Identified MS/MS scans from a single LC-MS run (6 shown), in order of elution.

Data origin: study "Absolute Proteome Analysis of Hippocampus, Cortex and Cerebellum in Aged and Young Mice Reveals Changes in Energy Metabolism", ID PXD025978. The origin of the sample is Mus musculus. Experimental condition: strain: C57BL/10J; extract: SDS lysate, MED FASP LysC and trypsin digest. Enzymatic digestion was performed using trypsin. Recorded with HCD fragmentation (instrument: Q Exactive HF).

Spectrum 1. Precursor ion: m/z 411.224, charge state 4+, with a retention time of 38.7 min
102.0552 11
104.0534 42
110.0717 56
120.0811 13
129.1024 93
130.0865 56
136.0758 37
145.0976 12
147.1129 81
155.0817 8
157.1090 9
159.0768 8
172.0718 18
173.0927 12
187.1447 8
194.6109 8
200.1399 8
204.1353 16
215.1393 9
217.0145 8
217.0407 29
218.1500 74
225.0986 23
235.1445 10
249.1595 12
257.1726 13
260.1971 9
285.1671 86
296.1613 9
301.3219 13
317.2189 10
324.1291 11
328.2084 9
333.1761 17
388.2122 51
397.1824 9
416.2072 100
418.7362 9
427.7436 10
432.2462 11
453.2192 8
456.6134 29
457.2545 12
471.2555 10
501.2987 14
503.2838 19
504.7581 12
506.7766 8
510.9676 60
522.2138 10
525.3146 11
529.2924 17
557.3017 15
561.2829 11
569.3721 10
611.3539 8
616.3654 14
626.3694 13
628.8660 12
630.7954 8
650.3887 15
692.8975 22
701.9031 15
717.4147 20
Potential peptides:
#1 RQMLTASHTLAVDAK | 0.99
Bonds covered: 13 of 14
Peak labels:
ion	m/z
y1	147.1129
y2	218.1500
y3	333.1761
y4	432.2462
y5	503.2838
y6	616.3654
y7	717.4147
y8^2	427.7436
y9^2	471.2555
y10^2	506.7766
y11^2	557.3017
b2	285.1671
b3	416.2072
b4	529.2924
y1-H2O	129.1024
y1-NH3	130.0865
y2-H2O	200.1399
y8-H2O^2	418.7362
b9-H2O^2	504.7581
a2	257.1726
a3	388.2122
a4	501.2987
internal TA-CO	145.0976
internal TA-H2O	155.0817
internal AS	159.0768
internal TA	173.0927
internal LT-CO	187.1447
internal LT	215.1393
internal SH	225.0986
internal TASH	397.1824
immonium M	104.0534
immonium H	110.0717

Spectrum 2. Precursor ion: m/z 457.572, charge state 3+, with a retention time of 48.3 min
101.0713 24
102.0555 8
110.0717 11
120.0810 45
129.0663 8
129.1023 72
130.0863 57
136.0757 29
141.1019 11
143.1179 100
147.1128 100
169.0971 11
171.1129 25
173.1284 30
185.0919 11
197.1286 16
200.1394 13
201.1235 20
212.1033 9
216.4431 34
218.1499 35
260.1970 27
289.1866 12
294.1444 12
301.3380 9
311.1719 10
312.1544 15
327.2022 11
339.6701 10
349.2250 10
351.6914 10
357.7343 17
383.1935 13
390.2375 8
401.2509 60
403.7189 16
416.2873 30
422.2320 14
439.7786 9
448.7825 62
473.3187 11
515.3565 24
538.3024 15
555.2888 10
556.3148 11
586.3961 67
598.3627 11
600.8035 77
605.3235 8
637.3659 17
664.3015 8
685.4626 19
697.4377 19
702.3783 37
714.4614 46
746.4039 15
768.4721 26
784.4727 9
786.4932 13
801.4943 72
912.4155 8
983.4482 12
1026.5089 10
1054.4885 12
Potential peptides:
#1 AVSDRSFAFTAAK | 0.90
Bonds covered: 5 of 12
Peak labels:
ion	m/z
y1	147.1128
y2	218.1499
y3	289.1866
y4	390.2375
y11^2	600.8035
b2	171.1129
y1-H2O	129.1023
y1-NH3	130.0863
y2-H2O	200.1394
y2-NH3	201.1235
a2	143.1179
immonium F	120.0810

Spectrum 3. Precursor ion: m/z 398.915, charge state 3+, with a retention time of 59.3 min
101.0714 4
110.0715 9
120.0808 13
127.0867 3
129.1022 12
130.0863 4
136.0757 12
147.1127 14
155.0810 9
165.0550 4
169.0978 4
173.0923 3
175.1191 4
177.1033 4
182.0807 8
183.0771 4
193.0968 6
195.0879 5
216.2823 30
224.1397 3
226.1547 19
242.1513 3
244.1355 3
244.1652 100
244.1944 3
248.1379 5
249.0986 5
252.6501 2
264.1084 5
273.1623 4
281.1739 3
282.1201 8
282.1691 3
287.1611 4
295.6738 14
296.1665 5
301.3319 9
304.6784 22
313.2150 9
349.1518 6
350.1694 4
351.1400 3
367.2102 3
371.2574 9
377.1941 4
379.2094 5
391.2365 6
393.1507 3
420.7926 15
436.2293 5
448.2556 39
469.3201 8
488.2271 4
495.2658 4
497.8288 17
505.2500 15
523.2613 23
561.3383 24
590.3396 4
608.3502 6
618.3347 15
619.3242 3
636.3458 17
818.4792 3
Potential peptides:
#1 EAGPVVRLVVR | 0.90
Bonds covered: 5 of 10
Peak labels:
ion	m/z
y1	175.1191
y6^2	371.2574
y7^2	420.7926
y8^2	469.3201
y9^2	497.8288
y5-NH3^2	313.2150
b2-H2O	183.0771
a2	173.0923
Probable second peptide in the scan: LQHGSILGFPK (3+, m/z 399.56): y1 147.1127, b2 242.1513, y2 244.1652, b3 379.2094, y3 391.2365, b4 436.2293, y4 448.2556, b5 523.2613, y5 561.3383, b6 636.3458, y8 818.4792

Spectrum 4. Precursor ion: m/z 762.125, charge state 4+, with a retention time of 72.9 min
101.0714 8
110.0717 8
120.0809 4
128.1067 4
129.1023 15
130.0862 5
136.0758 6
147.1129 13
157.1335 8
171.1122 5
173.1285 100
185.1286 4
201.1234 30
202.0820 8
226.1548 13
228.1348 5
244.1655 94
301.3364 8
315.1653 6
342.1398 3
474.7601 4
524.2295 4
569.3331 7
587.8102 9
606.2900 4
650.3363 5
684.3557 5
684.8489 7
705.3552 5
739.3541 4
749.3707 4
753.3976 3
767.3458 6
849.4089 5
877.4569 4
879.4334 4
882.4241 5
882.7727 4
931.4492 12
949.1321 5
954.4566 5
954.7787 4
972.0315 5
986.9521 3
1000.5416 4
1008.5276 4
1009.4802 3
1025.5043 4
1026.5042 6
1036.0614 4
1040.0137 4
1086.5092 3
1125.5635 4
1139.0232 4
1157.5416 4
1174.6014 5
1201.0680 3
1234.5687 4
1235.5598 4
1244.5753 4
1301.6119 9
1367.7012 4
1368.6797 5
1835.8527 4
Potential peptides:
#1 TVNSSAAAQHPEYLVSTDPEHLEPIDPK | 0.90
Bonds covered: 9 of 27
Peak labels:
ion	m/z
y1	147.1129
y2	244.1655
y5	569.3331
y8^2	474.7601
y10	1174.6014
y10^2	587.8102
y13^2	739.3541
y18^2	1040.0137
y26^3	949.1321
b2	201.1234
b3	315.1653
y1-H2O	129.1023
y1-NH3	130.0862
y2-H2O	226.1548
a2	173.1285
internal NS	202.0820
internal PEHLE	606.2900
immonium Q	101.0714
immonium H	110.0717
immonium Y	136.0758

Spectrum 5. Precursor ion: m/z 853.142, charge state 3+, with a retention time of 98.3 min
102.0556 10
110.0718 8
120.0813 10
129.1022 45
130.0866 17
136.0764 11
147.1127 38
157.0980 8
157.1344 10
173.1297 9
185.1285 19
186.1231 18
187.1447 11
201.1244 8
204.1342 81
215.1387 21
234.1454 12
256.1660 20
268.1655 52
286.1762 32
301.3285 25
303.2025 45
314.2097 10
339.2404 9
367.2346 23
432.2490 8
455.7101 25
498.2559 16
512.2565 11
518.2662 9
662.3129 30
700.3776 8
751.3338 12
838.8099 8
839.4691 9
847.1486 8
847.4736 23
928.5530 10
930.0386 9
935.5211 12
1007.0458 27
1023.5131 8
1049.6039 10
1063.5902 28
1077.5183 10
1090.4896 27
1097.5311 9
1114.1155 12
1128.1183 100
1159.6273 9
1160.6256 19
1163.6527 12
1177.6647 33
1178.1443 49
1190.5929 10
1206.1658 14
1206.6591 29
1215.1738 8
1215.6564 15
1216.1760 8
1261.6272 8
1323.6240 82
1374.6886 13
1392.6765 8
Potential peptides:
#1 GVVVATGDRTVMGRIATLASGLEVGK | 0.90
Bonds covered: 9 of 25
Peak labels:
ion	m/z
y1	147.1127
y2	204.1342
y3	303.2025
y4	432.2490
y18^2	930.0386
b2	157.0980
b3	256.1660
b14^2	700.3776
b21^2	1007.0458
b22^2	1063.5902
b23^2	1128.1183
b24^2	1177.6647
b25^2	1206.1658
y1-NH3	130.0866
y2-H2O	186.1231
y3-NH3	286.1762
a2	129.1022
precursor-H2O^3	847.1486
precursor-NH3^3	847.4736
internal IA-CO	157.1344
internal TV-CO	173.1297
internal IA	185.1285
internal TL-CO	187.1447
internal TV	201.1244
internal TL	215.1387
immonium E	102.0556
b25^2 isotope	1206.6591

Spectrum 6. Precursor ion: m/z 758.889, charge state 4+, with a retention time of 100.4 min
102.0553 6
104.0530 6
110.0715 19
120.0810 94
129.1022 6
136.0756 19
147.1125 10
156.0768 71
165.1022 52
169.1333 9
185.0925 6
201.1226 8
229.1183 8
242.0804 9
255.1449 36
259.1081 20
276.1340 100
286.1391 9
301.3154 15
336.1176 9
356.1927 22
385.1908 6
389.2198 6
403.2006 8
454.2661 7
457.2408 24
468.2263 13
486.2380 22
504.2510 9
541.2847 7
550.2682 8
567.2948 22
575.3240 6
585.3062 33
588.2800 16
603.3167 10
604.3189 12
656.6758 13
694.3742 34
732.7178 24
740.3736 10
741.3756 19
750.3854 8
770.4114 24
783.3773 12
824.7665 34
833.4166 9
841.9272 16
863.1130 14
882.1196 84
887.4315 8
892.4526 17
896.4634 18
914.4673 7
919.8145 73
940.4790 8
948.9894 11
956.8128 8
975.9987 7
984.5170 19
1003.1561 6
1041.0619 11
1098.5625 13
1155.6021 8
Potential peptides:
#1 FQIGDYLDIAITPPNRAPPSSGRMRPY | 0.90
Bonds covered: 11 of 26
Peak labels:
ion	m/z
y15^2	841.9272
y16^2	892.4526
y17^2	948.9894
y18^2	984.5170
y18^3	656.6758
y19^2	1041.0619
y19^3	694.3742
y20^2	1098.5625
y20^3	732.7178
y21^3	770.4114
y22^3	824.7665
y23^3	863.1130
y24^3	882.1196
y25^3	919.8145
b2	276.1340
b3	389.2198
y8-H2O^2	468.2263
y15-NH3^2	833.4166
y17-NH3^2	940.4790
y18-NH3^2	975.9987
b2-NH3	259.1081
internal PS	185.0925
internal LD-CO	201.1226
internal LD	229.1183
internal IGD	286.1391
internal GDY	336.1176
immonium M	104.0530
immonium F	120.0810
immonium Y	136.0756